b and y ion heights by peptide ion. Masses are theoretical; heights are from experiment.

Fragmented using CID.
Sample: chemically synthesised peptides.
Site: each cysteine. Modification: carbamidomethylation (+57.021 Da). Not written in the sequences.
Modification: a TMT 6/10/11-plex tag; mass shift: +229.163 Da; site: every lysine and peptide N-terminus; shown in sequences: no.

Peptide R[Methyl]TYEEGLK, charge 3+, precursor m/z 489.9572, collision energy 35
- 188.642 | 2 "y1++"
- 200.647 | 4 "b1++"
- 245.184 | 19 "y2++"
- 251.171 | 6 "b2++"
- 273.694 | 4 "y3++"
- 332.703 | 9 "b3++"
- 338.216 | 2 "y4++"
- 376.276 | 100 "y1"
- 397.224 | 63 "b4++"
- 400.287 | 10 "b1"
- 402.737 | 7 "y5++"
- 461.745 | 57 "b5++"
- 484.269 | 38 "y6++"
- 490.256 | 2 "b6++"
- 501.335 | 3 "b2"
- 534.792 | 3 "y7++"
- 546.381 | 94 "y3"
- 664.398 | 3 "b3"
- 675.424 | 38 "y4"
- 793.441 | 7 "b4"
- 804.466 | 5 "y5"
- 922.483 | 4 "b5"
- 967.530 | 4 "y6"
- 979.505 | 6 "b6"
- 1092.589 | 5 "b7"

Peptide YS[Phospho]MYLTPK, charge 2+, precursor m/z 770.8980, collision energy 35
- 344.234 | 7 "y4++"
- 376.276 | 32 "y1"
- 393.234 | 5 "b1"
- 425.765 | 2 "y5++"
- 473.328 | 100 "y2"
- 491.286 | 2 "y6++"
- 560.232 | 7 "b2"
- 574.376 | 11 "y3"
- 687.460 | 11 "y4"
- 691.272 | 7 "b3"
- 850.524 | 10 "y5"
- 854.336 | 7 "b4"
- 967.420 | 10 "b5"
- 981.564 | 15 "y6"
- 1068.467 | 7 "b6"
- 1148.562 | 1 "y7"
- 1165.520 | 4 "b7"

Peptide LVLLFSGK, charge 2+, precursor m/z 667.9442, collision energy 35
- 343.254 | 43 "b1"
- 376.276 | 8 "y1"
- 433.297 | 30 "y2"
- 442.323 | 66 "b2"
- 520.329 | 51 "y3"
- 555.407 | 100 "b3"
- 668.491 | 2 "b4"
- 780.482 | 54 "y5"
- 815.559 | 28 "b5"
- 893.566 | 56 "y6"
- 902.591 | 14 "b6"
- 959.613 | 2 "b7"
- 992.634 | 38 "y7"

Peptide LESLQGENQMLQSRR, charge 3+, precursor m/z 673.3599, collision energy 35
- 330.201 | 2 "y5++"
- 343.254 | 13 "b1"
- 395.721 | 4 "y6++"
- 418.252 | 2 "y3"
- 459.751 | 7 "y7++"
- 472.297 | 33 "b2"
- 516.772 | 100 "y8++"
- 546.311 | 7 "y4"
- 559.329 | 50 "b3"
- 581.293 | 11 "y9++"
- 609.804 | 17 "y10++"
- 659.395 | 33 "y5"
- 730.375 | 20 "y12++"
- 773.891 | 83 "y13++"
- 790.435 | 7 "y6"
- 800.472 | 63 "b5"
- 838.413 | 63 "y14++"
- 857.493 | 26 "b6"
- 918.494 | 2 "y7"
- 922.480 | 80 "b14++"
- 986.536 | 57 "b7"
- 1032.537 | 2 "y8"
- 1100.578 | 11 "b8"
- 1228.637 | 4 "b9"
- 1472.762 | 2 "b11"

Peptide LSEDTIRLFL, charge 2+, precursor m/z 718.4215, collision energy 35
- 279.170 | 3 "y2"
- 343.254 | 15 "b1"
- 430.286 | 5 "b2"
- 522.798 | 48 "b7++"
- 548.355 | 5 "y4"
- 559.329 | 15 "b3"
- 579.340 | 8 "b8++"
- 652.874 | 40 "b9++"
- 661.440 | 62 "y5"
- 674.356 | 100 "b4"
- 762.487 | 77 "y6"
- 775.404 | 16 "b5"
- 877.514 | 13 "y7"
- 888.488 | 9 "b6"
- 1006.557 | 5 "y8"
- 1093.589 | 27 "y9"

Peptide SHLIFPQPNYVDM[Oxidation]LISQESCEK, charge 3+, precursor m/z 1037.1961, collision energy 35
- 317.202 | 2 "b1"
- 376.276 | 21 "y1"
- 414.252 | 4 "b5++"
- 454.261 | 4 "b2"
- 462.779 | 2 "b6++"
- 505.318 | 9 "y2"
- 526.808 | 4 "b7++"
- 548.761 | 2 "y7++"
- 567.345 | 15 "b3"
- 575.335 | 5 "b8++"
- 605.303 | 3 "y8++"
- 632.356 | 6 "b9++"
- 661.845 | 2 "y9++"
- 665.349 | 11 "y3"
- 680.429 | 36 "b4"
- 713.888 | 10 "b10++"
- 735.362 | 5 "y10++"
- 752.381 | 38 "y4"
- 763.422 | 16 "b11++"
- 792.876 | 4 "y11++"
- 820.935 | 19 "b12++"
- 827.498 | 50 "b5"
- 842.410 | 8 "y12++"
- 881.424 | 32 "y5"
- 894.453 | 44 "b13++"
- 923.942 | 7 "y13++"
- 924.550 | 11 "b6"
- 950.995 | 39 "b14++"
- 980.963 | 12 "y14++"
- 1007.537 | 52 "b15++"
- 1009.482 | 60 "y6"
- 1051.053 | 5 "b16++"
- 1052.609 | 32 "b7"
- 1093.519 | 1 "y16++"
- 1096.514 | 100 "y7"
- 1115.082 | 13 "b17++"
- 1142.045 | 14 "y17++"
- 1149.662 | 4 "b8"
- 1179.604 | 33 "b18++"
- 1209.598 | 28 "y8"
- 1215.580 | 17 "y18++"
- 1223.120 | 9 "b19++"
- 1263.705 | 8 "b9"
- 1272.122 | 6 "y19++"
- 1303.135 | 4 "b20++"
- 1322.682 | 8 "y9"
- 1328.664 | 3 "y20++"
- 1367.656 | 22 "b21++"
- 1397.193 | 2 "y21++"
- 1426.768 | 4 "b10"
- 1469.718 | 9 "y10"
- 1525.836 | 5 "b11"
- 1584.745 | 7 "y11"
- 1640.863 | 2 "b12"
- 1683.813 | 4 "y12"
- 1787.899 | 1 "b13"
- 1900.983 | 4 "b14"